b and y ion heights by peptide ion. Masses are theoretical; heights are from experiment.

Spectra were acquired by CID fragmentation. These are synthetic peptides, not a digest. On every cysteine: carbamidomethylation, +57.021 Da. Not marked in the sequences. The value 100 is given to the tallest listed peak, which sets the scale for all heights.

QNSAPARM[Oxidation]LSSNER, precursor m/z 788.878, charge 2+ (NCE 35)
```
243.1088:1% b2
330.1408:3% b3
363.1881:3% b7++
401.1779:8% b4
418.2045:3% y3
436.7058:12% b8++
493.2478:1% b9++
504.7482:3% y8++
505.2365:7% y4
536.7639:7% b10++
569.2678:1% b6
580.2798:10% b11++
592.2686:24% y5
624.3117:15% y11++
667.8277:20% y12++
701.8226:12% b13++
705.3526:9% y6
724.8492:24% y13++
725.3689:100% b7
852.3880:16% y7
872.4043:10% b8
985.4884:7% b9
1008.4891:3% y8
1072.5204:7% b10
1079.5262:2% y9
1159.5525:38% b11
1176.5790:1% y10
1247.6161:1% y11
1273.5953:4% b12
1334.6481:4% y12
1402.6379:40% b13
1448.6910:2% y13
```

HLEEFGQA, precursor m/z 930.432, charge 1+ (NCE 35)
```
275.1350:1% y3
380.1928:6% b3
422.2034:4% y4
509.2354:20% b4
551.2460:2% y5
656.3038:42% b5
680.2886:8% y6
713.3253:27% b6
793.3727:4% y7
841.3839:100% b7
```

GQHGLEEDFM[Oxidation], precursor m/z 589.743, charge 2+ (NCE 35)
```
166.0532:3% y1
186.0873:1% b2
247.1295:1% b5++
313.1216:32% y2
323.1462:2% b3
376.1721:1% b7++
380.1677:1% b4
428.1486:13% y3
433.6856:1% b8++
493.2518:20% b5
497.2028:1% y8++
507.2198:10% b9++
561.2321:6% y9++
622.2944:29% b6
686.2338:9% y5
751.3369:38% b7
799.3179:1% y6
856.3393:3% y7
866.3639:51% b8
993.3982:3% y8
1013.4323:100% b9
```

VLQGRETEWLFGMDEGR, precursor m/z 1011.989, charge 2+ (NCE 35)
```
341.2183:1% b3
361.1830:45% y3
398.2398:3% b4
457.2405:1% b8++
462.7158:1% y8++
476.2100:5% y4
550.2802:2% b9++
554.3409:9% b5
606.8222:3% b10++
607.2504:4% y5
620.2768:3% y10++
664.2719:20% y6
680.3564:1% b11++
683.3835:9% b6
708.8671:6% b12++
735.3219:1% y12++
774.3874:5% b13++
784.4312:8% b7
811.3403:28% y7
813.3725:4% y13++
841.8832:17% y14++
896.4222:7% b15++
905.9125:5% y15++
913.4738:50% b8
924.4244:24% y8
962.4545:3% y16++
1099.5531:11% b9
1110.5037:56% y9
1212.6372:24% b10
1239.5463:10% y10
1340.5940:18% y11
1359.7056:19% b11
1416.7271:5% b12
1469.6366:16% y12
1547.7675:11% b13
1625.7377:1% y13
1662.7944:100% b14
1682.7592:1% y14
1791.8370:21% b15
1848.8585:7% b16
```

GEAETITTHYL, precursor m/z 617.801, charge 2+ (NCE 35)
```
187.0713:6% b2
258.1085:8% b3
295.1652:34% y2
374.2054:3% y6++
387.1510:13% b4
432.2242:24% y3
488.1987:16% b5
489.2505:4% y8++
524.7691:22% y9++
533.2719:31% y4
552.2538:38% b10++
589.2904:30% y10++
601.2828:46% b6
634.3195:100% y5
702.3304:11% b7
747.4036:29% y6
803.3781:6% b8
848.4512:41% y7
940.4371:54% b9
977.4938:14% y8
1048.5310:18% y9
1103.5004:11% b10
1177.5735:1% y10
```

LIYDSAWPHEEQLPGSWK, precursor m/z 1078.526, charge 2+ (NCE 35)
```
333.1921:1% y2
390.2387:1% b3
420.2242:1% y3
477.2456:2% y4
505.2657:3% b4
537.2667:1% y9++
542.2665:1% b9++
574.2984:24% y5
592.2977:1% b5
605.7962:3% y10++
654.3226:5% y11++
663.3348:5% b6
671.3091:1% b11++
687.3824:5% y6
735.3384:2% b12++
747.3622:2% y12++
782.8808:1% y13++
791.8804:1% b13++
815.4410:3% y7
826.3968:11% y14++
849.4141:9% b7
868.9175:1% b15++
883.9103:3% y15++
912.4336:1% b16++
944.4836:7% y8
946.4669:1% b8
965.4420:12% y16++
1005.4733:1% b17++
1073.5262:1% y9
1083.5258:1% b9
1210.5851:6% y10
1212.5684:5% b10
1307.6378:100% y11
1341.6110:4% b11
1469.6696:5% b12
1493.7172:16% y12
1564.7543:4% y13
1582.7537:26% b13
1651.7864:2% y14
1679.8064:1% b14
1736.8279:1% b15
1766.8132:1% y15
1823.8599:1% b16
1929.8766:1% y16
```

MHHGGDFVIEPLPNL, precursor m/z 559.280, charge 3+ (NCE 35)
```
232.0972:1% b4++
246.1448:1% y2
269.1067:1% b2
318.1214:1% b6++
343.1976:27% y3
391.6556:1% b7++
406.1656:1% b3
441.1898:10% b8++
456.2816:1% y4
463.1870:1% b4
497.7318:8% b9++
520.2085:1% b5
553.3344:1% y5
562.2531:1% b10++
610.7795:2% b11++
635.2355:1% b6
667.3215:100% b12++
682.3770:3% y6
704.3670:1% y13++
715.8479:5% b13++
772.8694:54% b14++
772.8964:54% y14++
782.3039:1% b7
795.4611:3% y7
881.3723:2% b8
894.5295:1% y8
994.4564:1% b9
1041.5979:1% y9
1123.4989:1% b10
1156.6249:1% y10
1220.5518:1% b11
1333.6357:1% b12
```

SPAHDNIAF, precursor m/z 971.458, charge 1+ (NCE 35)
```
350.2074:2% y3
393.1881:4% b4
464.2504:1% y4
508.2150:16% b5
579.2773:1% y5
622.2579:18% b6
716.3362:41% y6
735.3420:100% b7
787.3734:15% y7
806.3792:77% b8
884.4261:2% y8
```

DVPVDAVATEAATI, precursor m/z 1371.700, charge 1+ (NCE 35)
```
504.2664:1% y5
526.2507:1% b5
597.2878:1% b6
605.3141:1% y6
676.3512:1% y7
696.3563:5% b7
767.3934:7% b8
775.4196:2% y8
846.4567:1% y9
868.4411:8% b9
961.4836:4% y10
997.4836:19% b10
1060.5521:1% y11
1068.5208:38% b11
1139.5579:81% b12
1157.6049:11% y12
1240.6056:100% b13
1256.6732:12% y13
```